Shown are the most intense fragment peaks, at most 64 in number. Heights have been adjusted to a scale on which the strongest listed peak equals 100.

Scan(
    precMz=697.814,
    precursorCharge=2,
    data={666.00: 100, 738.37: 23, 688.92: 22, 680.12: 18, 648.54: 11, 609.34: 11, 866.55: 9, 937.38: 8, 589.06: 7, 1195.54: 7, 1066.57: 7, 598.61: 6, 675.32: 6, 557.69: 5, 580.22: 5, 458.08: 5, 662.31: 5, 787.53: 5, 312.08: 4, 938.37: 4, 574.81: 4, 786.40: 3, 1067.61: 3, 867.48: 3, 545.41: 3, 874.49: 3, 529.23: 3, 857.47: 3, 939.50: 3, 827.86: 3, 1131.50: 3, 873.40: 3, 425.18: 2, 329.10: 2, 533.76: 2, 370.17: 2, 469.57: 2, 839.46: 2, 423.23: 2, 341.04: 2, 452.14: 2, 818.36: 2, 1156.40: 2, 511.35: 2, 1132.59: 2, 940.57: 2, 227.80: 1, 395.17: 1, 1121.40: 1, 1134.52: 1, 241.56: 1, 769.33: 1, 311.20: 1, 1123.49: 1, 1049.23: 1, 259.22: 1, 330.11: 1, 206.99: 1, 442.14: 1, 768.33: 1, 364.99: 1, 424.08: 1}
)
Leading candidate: AQEEAKEAEM(ox)SR
Match confidence: near certain
Modifications: oxidation on M10 | Explained intensity: 32% | Bonds covered: 7 of 11 | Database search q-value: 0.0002 | Organism: Homo sapiens | Observed mass: 1393.613 Da
What each peak is:
- 738.37: y6
- 688.92: parent-H2O²⁺
- 609.34: y5
- 866.55: y7
- 1195.54: y10
- 1066.57: y9
- 662.31: y11²⁺
- 312.08: b3-NH3
- 786.40: b7
- 1067.61: y9 13C
- 867.48: y7 13C
- 529.23: b5
- 857.47: b8
- 329.10: b3
- 533.76: y9²⁺
- 839.46: b8-H2O
- 311.20: b3-H2O

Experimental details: The analysed material came from Homo sapiens. Experimental condition: strain: MCF-7; material: cells; extract: immunoprecipitate, in-gel trypsin digest. Digestion: trypsin. The fragment scans are low resolution (about ±0.5 m/z).